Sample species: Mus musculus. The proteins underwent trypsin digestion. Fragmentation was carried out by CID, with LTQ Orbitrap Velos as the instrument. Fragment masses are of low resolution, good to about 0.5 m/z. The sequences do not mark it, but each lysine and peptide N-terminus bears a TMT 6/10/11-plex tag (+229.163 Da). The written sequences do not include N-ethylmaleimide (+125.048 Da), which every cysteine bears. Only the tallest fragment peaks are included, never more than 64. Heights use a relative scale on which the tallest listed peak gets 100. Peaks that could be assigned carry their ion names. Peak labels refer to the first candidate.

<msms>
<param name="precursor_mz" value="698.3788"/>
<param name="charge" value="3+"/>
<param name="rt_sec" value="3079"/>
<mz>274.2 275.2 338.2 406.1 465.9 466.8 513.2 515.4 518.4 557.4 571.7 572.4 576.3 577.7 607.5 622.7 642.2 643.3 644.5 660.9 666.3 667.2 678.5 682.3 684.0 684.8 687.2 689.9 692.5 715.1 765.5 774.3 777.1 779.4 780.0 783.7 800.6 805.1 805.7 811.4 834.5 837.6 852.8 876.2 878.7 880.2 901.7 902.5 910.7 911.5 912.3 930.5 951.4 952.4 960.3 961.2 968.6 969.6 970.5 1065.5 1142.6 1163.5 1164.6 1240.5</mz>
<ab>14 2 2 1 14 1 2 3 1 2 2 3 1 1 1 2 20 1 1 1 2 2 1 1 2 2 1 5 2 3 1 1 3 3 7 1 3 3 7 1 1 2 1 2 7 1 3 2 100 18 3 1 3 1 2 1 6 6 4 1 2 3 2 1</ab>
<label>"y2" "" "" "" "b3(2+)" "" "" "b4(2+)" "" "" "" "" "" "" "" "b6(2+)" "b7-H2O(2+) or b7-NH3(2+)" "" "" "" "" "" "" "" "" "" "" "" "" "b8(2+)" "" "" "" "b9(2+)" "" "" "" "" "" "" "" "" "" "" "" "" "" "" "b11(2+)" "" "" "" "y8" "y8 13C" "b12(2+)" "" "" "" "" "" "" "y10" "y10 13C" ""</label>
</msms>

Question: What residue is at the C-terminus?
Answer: Arginine (R).

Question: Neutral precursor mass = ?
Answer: Applying (m/z − 1.00728) × 3 yields 2092.115 Da.

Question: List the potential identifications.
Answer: CKDVLTGQEFDVR
Conf.: very strong

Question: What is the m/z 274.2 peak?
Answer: The peak at m/z 274.2 comes from y2, that is, the last 2 residues (VR), charge 1+.

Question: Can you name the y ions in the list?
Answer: y2, y8 and y10.

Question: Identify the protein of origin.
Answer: Glycerol-3-phosphate dehydrogenase, mitochondrial (Gpd2, Q64521), residues 270 to 282.

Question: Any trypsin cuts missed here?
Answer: 1, located after K2.